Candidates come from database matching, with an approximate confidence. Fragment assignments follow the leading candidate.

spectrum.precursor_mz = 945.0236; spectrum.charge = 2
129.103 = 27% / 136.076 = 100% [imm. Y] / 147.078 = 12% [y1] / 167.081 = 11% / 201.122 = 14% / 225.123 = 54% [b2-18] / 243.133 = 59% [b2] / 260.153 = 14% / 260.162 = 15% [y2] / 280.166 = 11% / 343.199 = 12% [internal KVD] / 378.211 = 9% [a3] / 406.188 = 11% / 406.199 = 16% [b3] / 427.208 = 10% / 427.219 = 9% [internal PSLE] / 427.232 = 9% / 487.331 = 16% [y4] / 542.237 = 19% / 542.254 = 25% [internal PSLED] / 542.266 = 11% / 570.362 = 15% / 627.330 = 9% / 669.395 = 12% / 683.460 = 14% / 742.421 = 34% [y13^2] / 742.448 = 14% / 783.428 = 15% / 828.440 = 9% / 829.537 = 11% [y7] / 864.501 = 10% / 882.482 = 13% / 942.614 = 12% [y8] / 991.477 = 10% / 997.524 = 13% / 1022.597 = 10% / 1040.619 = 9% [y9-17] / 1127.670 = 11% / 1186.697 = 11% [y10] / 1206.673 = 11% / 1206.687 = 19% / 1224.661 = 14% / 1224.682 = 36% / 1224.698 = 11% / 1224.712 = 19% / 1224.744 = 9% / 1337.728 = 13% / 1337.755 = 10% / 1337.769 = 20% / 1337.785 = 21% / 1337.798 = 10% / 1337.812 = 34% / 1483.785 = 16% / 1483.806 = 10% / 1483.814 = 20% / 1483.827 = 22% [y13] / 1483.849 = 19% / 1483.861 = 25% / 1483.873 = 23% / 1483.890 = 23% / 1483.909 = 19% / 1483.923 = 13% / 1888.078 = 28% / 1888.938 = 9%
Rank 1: [Acetyl]-SLYPSLEDLKVDKVIQ - 0.99
Modified residues: acetylation on the N-terminus; Precursor mass error: +7.0 ppm; Explained intensity: 37%; Bonds covered: 8 of 15; Protein match: Syntenin-1 (SDCBP, O00560); Protein positions: 2-17; Neutral mass: 1888.033 Da; Residues the ladder does not order: S1-L2, P4-L6, E7-D8, K10-D12, K13-V14

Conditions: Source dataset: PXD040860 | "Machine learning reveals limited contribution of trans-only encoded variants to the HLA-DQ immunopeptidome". Sample organism: Homo sapiens. Experimental condition: run type: fraction series; strain: IHW09063; material: HLA-homozygous B lymphoblastoid cells; medium: RPMI with 15% fetal bovine serum and sodium pyruvate; extract: HLA-DQ-bound peptides (SPVL3 antibody affinity eluate); fraction: RP-HPLC fraction 25. No protease digestion was performed before the peptides were measured. These spectra were measured on TripleTOF 5600.